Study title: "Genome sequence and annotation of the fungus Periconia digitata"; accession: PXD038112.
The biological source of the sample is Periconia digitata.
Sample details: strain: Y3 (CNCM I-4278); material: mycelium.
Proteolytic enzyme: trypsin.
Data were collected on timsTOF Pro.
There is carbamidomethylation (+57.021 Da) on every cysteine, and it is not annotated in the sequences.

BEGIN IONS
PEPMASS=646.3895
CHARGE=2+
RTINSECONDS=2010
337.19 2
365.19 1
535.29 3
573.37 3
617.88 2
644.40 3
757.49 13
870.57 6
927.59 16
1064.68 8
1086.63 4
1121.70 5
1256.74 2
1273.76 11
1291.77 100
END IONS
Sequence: GIGHGILATLLAR, 0.99
PTMs: none; Mass error: -9.9 ppm; Matched intensity: 82%; Cleavages seen: 6 of 12; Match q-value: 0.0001; Protein's organism: Periconia digitata
Annotated peaks:
365.19 → b4
535.29 → b6
573.37 → y5
617.88 → y12 2+
644.40 → y6
757.49 → y7
870.57 → y8
927.59 → y9
1291.77 → p